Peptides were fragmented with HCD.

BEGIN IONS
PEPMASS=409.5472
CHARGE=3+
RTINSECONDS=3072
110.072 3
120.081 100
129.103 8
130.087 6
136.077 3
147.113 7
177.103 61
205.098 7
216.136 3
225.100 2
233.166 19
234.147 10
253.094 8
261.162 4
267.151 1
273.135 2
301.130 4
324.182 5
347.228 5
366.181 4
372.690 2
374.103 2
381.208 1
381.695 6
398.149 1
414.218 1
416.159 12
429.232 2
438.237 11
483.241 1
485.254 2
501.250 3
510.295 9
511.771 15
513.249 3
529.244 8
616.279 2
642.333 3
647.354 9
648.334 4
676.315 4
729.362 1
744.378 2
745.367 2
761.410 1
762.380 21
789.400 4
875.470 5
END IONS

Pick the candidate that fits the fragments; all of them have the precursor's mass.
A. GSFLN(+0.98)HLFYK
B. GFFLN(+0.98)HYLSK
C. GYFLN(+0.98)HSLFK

B, i.e. GFFLN(+0.98)HYLSK.

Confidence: confident, 99%
Labelled peaks:
mz,ion
110.072,immonium H
120.081,immonium F
129.103,y1-H2O
130.087,y1-NH3
136.077,immonium Y
147.113,y1
177.103,a2
205.098,b2
216.136,y2-H2O
225.100,N(+0.98)H-CO internal
233.166,FL-CO internal
234.147,y2
253.094,N(+0.98)H internal
261.162,FL internal
273.135,HY-CO internal
301.130,HY internal
324.182,y5(2+)
347.228,y3
366.181,LN(+0.98)H internal
372.690,y6-H2O(2+)
381.695,y6(2+)
414.218,HYL internal
416.159,N(+0.98)HY internal
429.232,y7-H2O(2+)
438.237,y7(2+)
501.250,HYLS internal
510.295,y4
511.771,y8(2+)
513.249,FLN(+0.98)H internal
529.244,LN(+0.98)HY internal
647.354,y5
744.378,y6-H2O
762.380,y6
875.470,y7